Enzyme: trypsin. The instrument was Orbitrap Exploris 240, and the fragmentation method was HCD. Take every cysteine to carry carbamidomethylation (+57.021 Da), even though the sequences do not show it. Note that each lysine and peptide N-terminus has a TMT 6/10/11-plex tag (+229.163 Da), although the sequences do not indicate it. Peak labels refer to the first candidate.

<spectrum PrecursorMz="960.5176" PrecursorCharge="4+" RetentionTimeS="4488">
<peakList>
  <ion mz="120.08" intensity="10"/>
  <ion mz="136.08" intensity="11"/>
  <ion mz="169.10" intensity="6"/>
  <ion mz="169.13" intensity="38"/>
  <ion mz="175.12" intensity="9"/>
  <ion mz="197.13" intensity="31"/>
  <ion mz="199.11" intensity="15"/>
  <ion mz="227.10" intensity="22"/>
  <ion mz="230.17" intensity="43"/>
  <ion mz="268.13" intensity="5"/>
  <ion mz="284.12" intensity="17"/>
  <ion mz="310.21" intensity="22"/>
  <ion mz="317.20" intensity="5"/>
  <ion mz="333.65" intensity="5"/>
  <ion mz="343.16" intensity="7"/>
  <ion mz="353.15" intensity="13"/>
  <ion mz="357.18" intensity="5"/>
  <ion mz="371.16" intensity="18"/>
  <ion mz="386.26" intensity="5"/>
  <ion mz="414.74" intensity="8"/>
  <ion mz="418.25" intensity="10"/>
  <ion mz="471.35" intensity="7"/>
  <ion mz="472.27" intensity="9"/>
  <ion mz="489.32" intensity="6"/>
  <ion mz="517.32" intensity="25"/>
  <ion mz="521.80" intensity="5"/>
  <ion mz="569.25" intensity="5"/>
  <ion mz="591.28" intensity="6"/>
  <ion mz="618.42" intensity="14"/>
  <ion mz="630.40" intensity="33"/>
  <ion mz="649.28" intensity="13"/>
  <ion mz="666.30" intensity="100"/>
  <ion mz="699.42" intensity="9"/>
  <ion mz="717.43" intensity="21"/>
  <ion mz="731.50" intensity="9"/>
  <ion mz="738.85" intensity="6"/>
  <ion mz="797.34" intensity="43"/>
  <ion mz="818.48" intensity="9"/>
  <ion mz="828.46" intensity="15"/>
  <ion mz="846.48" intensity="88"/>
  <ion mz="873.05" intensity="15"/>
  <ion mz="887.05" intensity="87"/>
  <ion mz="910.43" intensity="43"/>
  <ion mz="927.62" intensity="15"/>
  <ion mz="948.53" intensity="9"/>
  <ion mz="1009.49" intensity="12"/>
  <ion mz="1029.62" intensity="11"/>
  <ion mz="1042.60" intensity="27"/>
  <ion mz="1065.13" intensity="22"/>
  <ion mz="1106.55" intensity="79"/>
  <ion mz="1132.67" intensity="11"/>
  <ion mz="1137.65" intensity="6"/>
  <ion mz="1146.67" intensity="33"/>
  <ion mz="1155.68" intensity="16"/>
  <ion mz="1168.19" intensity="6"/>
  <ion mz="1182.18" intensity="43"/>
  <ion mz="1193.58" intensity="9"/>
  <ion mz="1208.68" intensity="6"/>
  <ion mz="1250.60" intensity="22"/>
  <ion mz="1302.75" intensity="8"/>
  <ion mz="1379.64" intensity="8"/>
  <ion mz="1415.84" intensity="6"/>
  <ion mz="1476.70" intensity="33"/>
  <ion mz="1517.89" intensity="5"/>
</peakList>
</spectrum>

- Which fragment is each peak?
  y1 (175.12) | y4 (569.25) | y5 (666.30) | y5++ (333.65) | y6 (797.34) | y7 (910.43) | y8 (1009.49) | y9 (1106.55) | y10 (1193.58) | y11 (1250.60) | y12 (1379.64) | y13 (1476.70) | y13++ (738.85) | b1 (317.20) | b2 (418.25) | b3 (517.32) | b4 (630.40) | b5 (717.43) | b6 (846.48) | b8 (1042.60) | b9 (1155.68) | b10 (1302.75) | b11 (1415.84) | b12++ (887.05) | b15++ (1029.62) | b16++ (1065.13) | b17++ (1146.67) | b18++ (1182.18) | y5-NH3 (649.28) | b5-H2O (699.42) | b6-H2O (828.46) | a3 (489.32) | a6 (818.48) | int AP (169.10) | int PV-CO (169.13) | int PV (197.13) | int EP-CO (199.11) | int EP (227.10) | int PEG (284.12) | int PVL (310.21) | int PSTA (357.18) | int PEGS (371.16) | int LK (471.35) | int PSTAYA (591.28) | int FLK (618.42) | int LFLK (731.50) | int PVLFLK (927.62) | imm(F) (120.08) | imm(Y) (136.08) | cleaved tag (230.17)

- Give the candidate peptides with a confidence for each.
  1) STVLSEPVLFLKPSTAYAPEGSPVLMPAYCR | secure, 99%

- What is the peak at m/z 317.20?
  m/z 317.20 is due to b1, that is, the first residue (S), charge 1+.

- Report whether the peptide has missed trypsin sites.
  No.